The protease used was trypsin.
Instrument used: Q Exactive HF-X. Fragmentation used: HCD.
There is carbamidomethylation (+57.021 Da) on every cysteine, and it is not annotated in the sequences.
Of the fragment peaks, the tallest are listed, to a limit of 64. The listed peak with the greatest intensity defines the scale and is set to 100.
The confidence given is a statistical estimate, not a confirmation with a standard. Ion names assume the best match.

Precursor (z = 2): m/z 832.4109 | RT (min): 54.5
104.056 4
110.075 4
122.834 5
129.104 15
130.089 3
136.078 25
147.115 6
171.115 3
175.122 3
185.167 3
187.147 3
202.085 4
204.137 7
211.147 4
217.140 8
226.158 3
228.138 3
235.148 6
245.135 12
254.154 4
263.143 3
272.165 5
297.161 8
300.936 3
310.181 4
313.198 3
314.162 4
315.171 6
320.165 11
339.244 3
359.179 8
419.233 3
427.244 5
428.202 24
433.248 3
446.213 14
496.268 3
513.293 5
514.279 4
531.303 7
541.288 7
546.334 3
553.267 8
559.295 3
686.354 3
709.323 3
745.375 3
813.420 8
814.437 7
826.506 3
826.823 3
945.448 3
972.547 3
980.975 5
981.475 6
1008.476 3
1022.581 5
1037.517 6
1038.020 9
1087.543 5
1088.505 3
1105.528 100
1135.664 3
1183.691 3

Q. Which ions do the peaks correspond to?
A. 175.122 y1 +R; 709.323 y6; 1008.476 y9 +GLE; 1105.528 y10 +P; 553.267 y10++; 245.135 b2 +ML; 359.179 b3 +N; 446.213 b4 +S; 559.295 b5 +I; 1088.505 y10-NH3; 428.202 b4-H2O; 541.288 b5-H2O; 217.140 a2; 531.303 a5; 171.115 internal-GL; 202.085 internal-NS; 211.147 internal-IP; 228.138 internal-LN; 297.161 internal-LNS-H2O; 315.171 internal-LNS; 104.056 imm M

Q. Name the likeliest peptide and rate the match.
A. MLNSIPGLENASMMR, 99%

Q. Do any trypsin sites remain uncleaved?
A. No missed cleavages.

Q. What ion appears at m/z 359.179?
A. That peak, m/z 359.179, is b3: the first 3 residues (MLN), charge 1+.

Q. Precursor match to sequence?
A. Against the calculated m/z of 832.4019, the error is +10.9 ppm.